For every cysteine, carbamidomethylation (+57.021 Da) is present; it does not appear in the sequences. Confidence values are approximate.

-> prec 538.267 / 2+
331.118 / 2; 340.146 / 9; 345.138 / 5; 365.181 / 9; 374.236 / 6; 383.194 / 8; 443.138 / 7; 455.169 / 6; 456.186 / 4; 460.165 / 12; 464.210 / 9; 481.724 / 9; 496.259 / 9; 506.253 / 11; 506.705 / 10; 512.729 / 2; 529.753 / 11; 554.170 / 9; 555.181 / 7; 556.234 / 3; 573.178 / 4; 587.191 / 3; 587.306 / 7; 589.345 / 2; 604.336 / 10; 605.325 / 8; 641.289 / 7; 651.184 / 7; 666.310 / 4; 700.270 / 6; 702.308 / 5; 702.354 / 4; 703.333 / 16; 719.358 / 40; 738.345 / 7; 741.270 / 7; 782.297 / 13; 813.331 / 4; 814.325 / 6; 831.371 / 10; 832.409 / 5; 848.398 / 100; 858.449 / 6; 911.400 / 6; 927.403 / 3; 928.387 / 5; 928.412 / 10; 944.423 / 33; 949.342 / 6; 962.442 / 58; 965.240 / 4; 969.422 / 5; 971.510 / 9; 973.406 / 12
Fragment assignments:
374.236 y3 +NKI
604.336 y5 +TE
719.358 y6 +D
848.398 y7 +E
962.442 y8 +N
481.724 y8^2
944.423 b8
587.306 y5-NH3
831.371 y7-NH3
340.146 b3-NH3
455.169 b4-NH3
556.234 b5-NH3
927.403 b8-NH3
464.210 b8-NH3^2
529.753 p-NH3^2
345.138 internal-TEN
460.165 internal-NEDT
Hits: {"INEDTENKI": 0.99}
PTMs: none
Chemical formula: C44H74N12O19
Calculated mass: 1074.5193 Da
Explained intensity: 57%
Bonds covered: 6 of 8
Precursor neutral mass: 1074.519 Da
Order not shown by the fragments: T5-E6, N7-K8

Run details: The sample originates from Flavobacterium johnsoniae. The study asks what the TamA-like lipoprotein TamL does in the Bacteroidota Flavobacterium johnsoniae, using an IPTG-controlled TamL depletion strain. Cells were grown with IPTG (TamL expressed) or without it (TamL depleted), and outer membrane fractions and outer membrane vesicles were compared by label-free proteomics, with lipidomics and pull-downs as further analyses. Experimental condition: medium: CYE medium. Cleaved with trypsin. MS used: timsTOF Pro.